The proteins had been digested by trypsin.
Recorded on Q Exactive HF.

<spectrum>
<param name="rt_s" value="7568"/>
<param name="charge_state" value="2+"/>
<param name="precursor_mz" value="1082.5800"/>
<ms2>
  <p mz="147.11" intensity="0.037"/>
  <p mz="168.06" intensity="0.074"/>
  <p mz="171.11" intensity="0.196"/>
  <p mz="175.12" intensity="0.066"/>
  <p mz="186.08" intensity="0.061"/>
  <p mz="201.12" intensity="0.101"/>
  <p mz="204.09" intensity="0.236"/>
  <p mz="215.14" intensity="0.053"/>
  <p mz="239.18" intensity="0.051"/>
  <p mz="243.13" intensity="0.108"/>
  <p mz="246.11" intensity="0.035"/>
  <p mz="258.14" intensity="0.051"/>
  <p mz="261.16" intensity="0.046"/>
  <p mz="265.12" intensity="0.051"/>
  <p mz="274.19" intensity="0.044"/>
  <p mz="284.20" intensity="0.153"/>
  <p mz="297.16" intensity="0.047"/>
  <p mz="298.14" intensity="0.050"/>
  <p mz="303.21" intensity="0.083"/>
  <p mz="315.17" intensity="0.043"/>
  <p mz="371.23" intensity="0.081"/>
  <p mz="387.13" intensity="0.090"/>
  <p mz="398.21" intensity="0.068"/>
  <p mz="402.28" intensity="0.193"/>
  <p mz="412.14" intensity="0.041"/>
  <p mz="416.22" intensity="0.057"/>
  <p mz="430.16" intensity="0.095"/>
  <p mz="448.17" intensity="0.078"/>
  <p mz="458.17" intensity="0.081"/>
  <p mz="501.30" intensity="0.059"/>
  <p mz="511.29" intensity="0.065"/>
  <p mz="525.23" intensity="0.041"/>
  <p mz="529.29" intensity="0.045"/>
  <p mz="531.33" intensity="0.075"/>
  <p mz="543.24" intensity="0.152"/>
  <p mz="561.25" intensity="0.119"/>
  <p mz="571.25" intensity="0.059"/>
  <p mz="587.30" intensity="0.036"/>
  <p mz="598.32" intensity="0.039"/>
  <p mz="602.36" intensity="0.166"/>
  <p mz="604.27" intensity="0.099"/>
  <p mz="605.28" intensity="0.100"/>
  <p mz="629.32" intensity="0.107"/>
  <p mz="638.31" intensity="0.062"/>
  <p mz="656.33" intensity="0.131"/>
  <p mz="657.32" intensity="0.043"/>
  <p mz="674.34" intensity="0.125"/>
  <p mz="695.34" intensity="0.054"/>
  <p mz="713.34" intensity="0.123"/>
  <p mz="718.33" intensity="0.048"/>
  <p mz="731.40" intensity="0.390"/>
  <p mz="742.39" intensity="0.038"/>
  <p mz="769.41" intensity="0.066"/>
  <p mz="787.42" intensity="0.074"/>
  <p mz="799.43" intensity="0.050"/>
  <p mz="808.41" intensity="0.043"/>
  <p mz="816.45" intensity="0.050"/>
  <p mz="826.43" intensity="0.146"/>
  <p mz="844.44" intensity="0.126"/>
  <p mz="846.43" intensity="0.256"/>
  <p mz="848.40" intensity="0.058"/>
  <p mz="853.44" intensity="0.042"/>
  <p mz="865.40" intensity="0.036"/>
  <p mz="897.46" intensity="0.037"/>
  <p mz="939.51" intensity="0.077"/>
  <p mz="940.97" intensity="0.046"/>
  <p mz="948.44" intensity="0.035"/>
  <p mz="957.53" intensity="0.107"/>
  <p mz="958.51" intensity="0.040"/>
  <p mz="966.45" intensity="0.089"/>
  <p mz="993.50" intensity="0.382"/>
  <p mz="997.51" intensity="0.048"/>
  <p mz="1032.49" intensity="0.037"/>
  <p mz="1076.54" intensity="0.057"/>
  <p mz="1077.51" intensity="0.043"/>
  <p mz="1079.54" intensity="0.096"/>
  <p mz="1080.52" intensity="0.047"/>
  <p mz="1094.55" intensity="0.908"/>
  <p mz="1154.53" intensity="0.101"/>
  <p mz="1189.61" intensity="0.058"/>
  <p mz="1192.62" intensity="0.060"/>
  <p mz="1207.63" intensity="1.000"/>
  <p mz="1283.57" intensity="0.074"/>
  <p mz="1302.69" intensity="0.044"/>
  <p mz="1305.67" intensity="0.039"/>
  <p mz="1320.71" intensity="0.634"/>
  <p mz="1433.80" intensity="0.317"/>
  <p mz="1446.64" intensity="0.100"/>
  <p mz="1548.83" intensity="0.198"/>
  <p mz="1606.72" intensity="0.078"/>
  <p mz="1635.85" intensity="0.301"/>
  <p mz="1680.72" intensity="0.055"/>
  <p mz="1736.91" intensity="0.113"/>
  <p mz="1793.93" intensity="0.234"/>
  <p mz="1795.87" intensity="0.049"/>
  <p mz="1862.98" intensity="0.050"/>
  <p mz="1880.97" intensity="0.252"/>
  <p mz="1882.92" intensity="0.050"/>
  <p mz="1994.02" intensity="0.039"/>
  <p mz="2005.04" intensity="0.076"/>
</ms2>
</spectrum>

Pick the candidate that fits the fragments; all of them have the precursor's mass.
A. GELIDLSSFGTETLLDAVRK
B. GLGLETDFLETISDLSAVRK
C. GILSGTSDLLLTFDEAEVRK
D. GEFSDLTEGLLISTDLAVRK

(C)
Per candidate, the matched b and y ions number 3 for A, 6 for B, 26 for C and 3 for D.

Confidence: 99%
Marked peaks: 1207.63 y10; 1094.55 y9; 1320.71 y11; 731.40 y6; 993.50 y8; 1433.80 y12; 1635.85 y14; 846.43 y7; 1880.97 y17; 1793.93 y16; 1548.83 y13; 171.11 b2; 402.28 y3; 602.36 y5; 284.20 b3; 826.43 b9-H2O; 844.44 b9; 713.34 b8-H2O; 1736.91 y15; 957.53 b10; 201.12 int LS; 303.21 y2; 371.23 b4; 939.51 b10-H2O; 531.33 y4; 511.29 b6-H2O; 501.30 a6; 1189.61 y10-H2O; 1076.54 y9-H2O; 215.14 int LT; 258.14 int LSG; 997.51 y18++; 940.97 y17++; 529.29 b6; 1302.69 y11-H2O; 1077.51 y9-NH3; 598.32 b7-H2O; 897.46 y16++; 147.11 y1; 246.11 int SGT